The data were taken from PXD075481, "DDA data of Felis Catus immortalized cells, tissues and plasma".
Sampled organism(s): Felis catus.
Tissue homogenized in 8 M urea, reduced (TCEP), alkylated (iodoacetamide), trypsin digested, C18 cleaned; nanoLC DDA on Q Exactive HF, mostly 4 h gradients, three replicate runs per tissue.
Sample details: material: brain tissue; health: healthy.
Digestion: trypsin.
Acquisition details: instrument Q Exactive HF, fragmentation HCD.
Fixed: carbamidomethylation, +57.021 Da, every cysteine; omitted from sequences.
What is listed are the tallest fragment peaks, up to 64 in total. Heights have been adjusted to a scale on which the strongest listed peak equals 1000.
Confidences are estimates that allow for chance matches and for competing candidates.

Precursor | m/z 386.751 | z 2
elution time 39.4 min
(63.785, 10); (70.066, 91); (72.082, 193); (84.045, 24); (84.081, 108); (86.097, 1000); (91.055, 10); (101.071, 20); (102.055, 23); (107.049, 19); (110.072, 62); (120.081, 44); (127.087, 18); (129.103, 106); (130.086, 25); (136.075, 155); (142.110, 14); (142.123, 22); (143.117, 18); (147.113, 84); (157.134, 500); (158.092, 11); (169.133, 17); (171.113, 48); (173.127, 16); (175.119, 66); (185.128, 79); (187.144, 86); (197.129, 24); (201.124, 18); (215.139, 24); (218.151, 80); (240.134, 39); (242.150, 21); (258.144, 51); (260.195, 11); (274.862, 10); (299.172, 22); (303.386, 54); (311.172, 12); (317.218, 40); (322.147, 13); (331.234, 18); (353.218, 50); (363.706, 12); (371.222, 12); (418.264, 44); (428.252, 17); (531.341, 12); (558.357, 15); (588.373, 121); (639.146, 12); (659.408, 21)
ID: AIGISLAK
Chance of being right: 98%
Molecular formula: C35H65N9O10
Calculated mass: 771.4854 Da
Share of listed intensity explained: 65%
Backbone bonds with an ion: 6 of 7
Fragment assignments: L/I immonium at 86.097, a_2 at 157.134, y_6 at 588.373, K-NH3 immonium at 84.081, y_1-H2O at 129.103, y_1 at 147.113, y_2 at 218.151, b_2 at 185.128, int GIS at 258.144, int IG at 171.113, y_4 at 418.264, int GIS-H2O at 240.134, y_1-NH3 at 130.086, b_3 at 242.150, int IG-CO at 143.117, y_2-NH3 at 201.124, y_3 at 331.234